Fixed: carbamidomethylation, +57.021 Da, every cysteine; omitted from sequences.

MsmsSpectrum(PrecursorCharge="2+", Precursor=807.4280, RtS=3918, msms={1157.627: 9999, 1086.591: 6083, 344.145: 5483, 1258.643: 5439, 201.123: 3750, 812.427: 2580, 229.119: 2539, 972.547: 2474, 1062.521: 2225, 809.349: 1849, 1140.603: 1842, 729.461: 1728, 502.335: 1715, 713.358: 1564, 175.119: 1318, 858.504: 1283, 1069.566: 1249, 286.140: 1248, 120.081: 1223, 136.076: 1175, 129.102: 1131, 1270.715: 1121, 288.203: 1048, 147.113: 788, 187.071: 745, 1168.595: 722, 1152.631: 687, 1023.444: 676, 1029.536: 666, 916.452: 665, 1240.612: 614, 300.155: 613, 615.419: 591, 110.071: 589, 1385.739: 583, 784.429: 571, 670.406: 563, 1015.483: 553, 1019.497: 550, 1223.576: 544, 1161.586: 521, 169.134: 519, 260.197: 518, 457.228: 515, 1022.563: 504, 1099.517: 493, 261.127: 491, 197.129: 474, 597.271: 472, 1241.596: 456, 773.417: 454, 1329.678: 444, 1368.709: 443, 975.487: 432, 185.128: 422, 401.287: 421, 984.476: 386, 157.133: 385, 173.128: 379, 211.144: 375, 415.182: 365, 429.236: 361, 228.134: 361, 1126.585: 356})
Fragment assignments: 157.133 int(IA-CO), 175.119 y1, 185.128 int(IA), 201.123 a2, 228.134 int(NI), 229.119 b2, 288.203 y2, 300.155 int(DIA), 344.145 b3, 401.287 y3, 429.236 a4, 457.228 b4, 502.335 y4, 615.419 y5, 729.461 y6, 858.504 y7, 972.547 y8, 1069.566 y9-NH3, 1086.591 y9, 1140.603 y10-NH3, 1157.627 y10, 1270.715 y11, 1368.709 y12-NH3, 1385.739 y12
Call: DLDIANNENITILR
Conf.: 99%
PTMs: none
Monoisotopic mass: 1612.8420 Da
Cleavages seen: 12 of 13
Neutral mass: 1612.841 Da

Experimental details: Digested with trypsin. MS instrument: Orbitrap Exploris 480.